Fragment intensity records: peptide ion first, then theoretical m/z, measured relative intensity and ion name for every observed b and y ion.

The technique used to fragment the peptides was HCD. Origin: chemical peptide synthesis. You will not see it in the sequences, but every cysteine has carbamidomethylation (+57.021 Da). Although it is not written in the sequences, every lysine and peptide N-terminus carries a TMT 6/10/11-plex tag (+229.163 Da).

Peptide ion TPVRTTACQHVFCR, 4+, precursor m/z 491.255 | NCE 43
175.119:94 y1
331.218:65 b1
335.150:23 y2
336.150:3 y7^3+
342.224:8 b4^2+
359.676:9 y5^2+
392.748:4 b5^2+
443.271:20 b6^2+
478.790:36 b7^2+
482.218:100 y3
527.339:11 b3
558.805:45 b8^2+
581.286:80 y4
622.835:43 b9^2+
691.364:5 b10^2+
718.345:21 y5
846.404:4 y6
956.573:4 b7
1116.603:3 b8

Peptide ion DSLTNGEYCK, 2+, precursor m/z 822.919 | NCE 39
345.197:100 b1
376.276:51 y1
432.229:80 b2
536.306:53 y2
545.313:54 b3
646.361:32 b4
699.370:52 y3
760.404:28 b5
817.425:22 b6
828.412:11 y4
885.434:37 y5
946.468:50 b7
999.477:24 y6
1100.524:29 y7
1109.531:16 b8
1213.608:8 y8
1269.562:10 b9
1300.641:21 y9

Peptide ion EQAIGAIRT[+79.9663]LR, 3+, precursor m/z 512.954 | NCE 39
175.119:53 y1
235.112:2 y3^2+
288.203:33 y2
359.213:14 b1
487.271:58 b2
534.822:8 b8^2+
558.308:100 b3
671.393:9 b4
728.414:17 b5
799.451:14 b6
912.535:3 b7

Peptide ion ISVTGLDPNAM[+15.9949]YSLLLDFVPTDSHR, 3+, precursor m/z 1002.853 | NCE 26
175.119:5 y1
312.178:3 y2
343.254:4 b1
356.672:3 y6^2+
399.210:11 y3
479.741:2 y8^2+
514.237:2 y4
529.355:10 b3
630.402:5 b4
650.338:2 y11^2+
687.424:2 b5
706.880:2 y12^2+
712.337:100 y6
800.508:24 b6
811.406:20 y7
831.928:2 y14^2+
905.446:2 y15^2+
915.535:67 b7
958.474:23 y8
1046.512:17 y18^2+
1073.501:36 y9
1126.631:7 b9
1186.585:26 y10
1197.668:10 b10
1299.669:14 y11
1344.703:7 b11
1412.753:4 y12
1499.785:3 y13

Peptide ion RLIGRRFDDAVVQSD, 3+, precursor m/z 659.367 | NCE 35
134.045:48 y1
221.077:69 y2
349.135:22 y3
491.335:16 b6^2+
622.383:57 b8^2+
679.896:50 b9^2+
715.415:30 b10^2+
764.949:100 b11^2+
814.483:98 b12^2+
878.513:30 b13^2+

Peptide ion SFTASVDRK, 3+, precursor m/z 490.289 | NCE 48
266.692:36 y2^2+
317.202:51 b1
376.276:100 y1
464.271:49 b2
532.377:7 y2
547.296:25 b8^2+
565.318:54 b3
636.355:33 b4
723.387:22 b5
937.483:12 b7

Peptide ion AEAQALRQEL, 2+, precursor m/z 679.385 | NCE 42
132.102:13 y1
301.207:36 b1
389.203:3 y3
429.246:2 y7^2+
430.250:55 b2
485.288:34 b7^2+
501.287:40 b3
529.285:3 y9^2+
545.304:13 y4
549.317:5 b8^2+
613.838:13 b9^2+
629.346:95 b4
658.388:7 y5
700.383:100 b5
729.425:11 y6
813.467:29 b6
857.484:7 y7
928.521:31 y8
969.568:2 b7
1057.564:14 y9